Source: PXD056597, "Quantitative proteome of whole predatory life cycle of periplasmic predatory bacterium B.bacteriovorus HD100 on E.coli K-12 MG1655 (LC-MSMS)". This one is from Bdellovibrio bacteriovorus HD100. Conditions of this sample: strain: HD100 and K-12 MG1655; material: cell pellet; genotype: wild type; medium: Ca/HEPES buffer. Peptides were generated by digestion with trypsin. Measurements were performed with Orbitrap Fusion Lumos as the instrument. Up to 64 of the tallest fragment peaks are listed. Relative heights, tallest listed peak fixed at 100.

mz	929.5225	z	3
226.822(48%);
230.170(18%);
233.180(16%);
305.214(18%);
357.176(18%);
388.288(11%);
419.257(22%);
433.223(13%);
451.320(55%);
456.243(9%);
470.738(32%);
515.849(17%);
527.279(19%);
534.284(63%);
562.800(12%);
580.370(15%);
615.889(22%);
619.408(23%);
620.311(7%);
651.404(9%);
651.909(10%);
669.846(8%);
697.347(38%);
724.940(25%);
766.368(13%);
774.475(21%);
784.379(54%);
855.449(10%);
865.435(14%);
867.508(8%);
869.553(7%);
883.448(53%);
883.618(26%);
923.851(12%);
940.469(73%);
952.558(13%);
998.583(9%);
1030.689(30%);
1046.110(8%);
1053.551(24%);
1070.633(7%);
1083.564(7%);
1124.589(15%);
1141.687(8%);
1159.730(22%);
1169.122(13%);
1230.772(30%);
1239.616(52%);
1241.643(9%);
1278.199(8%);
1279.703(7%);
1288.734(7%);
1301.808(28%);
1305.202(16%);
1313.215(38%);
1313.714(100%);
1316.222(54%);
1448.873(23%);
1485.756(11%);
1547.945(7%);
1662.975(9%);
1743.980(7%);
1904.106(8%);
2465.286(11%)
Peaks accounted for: 451.320 [y1] | 883.618 [y2] | 1030.689 [y3] | 515.849 [y3^2+] | 1159.730 [y4] | 580.370 [y4^2+] | 1230.772 [y5] | 615.889 [y5^2+] | 1301.808 [y6] | 651.404 [y6^2+] | 1448.873 [y7] | 724.940 [y7^2+] | 1547.945 [y8] | 774.475 [y8^2+] | 1662.975 [y9] | 867.508 [y10^2+] | 1904.106 [y12] | 952.558 [y12^2+] | 419.257 [b1] | 534.284 [b2] | 697.347 [b3] | 784.379 [b4] | 883.448 [b5] | 940.469 [b6] | 1053.551 [b7] | 1124.589 [b8] | 1239.616 [b9] | 1485.756 [b11] | 766.368 [b4-H2O] | 865.435 [b5-H2O] | 855.449 [a5] | 923.851 [prec-NH3^3+] | 357.176 [int. GLAD] | 305.214 [cleaved tag] | 651.909 [y6^2+ iso1]
Peptide call: (+304.21)-NDYSVGLADVFAAEFK(+304.21)K(+304.21)
Confidence: 0.99
Competing matches: -
Modified residues: a TMTpro tag on the N-terminus, a TMTpro tag on K16 and a TMTpro tag on K17 | Molecular formula: C110[13C]21H203N23[15N]6O36 | Theoretical neutral mass: 2785.5472 Da | Share of listed intensity explained: 62% | From protein: Branched-chain amino acid ABC transporter, amino acid-binding protein (Bd3385, Q6MHZ9) | Position in protein: 171-187 | Organism: Bdellovibrio bacteriovorus | Measured neutral mass: 2785.546 Da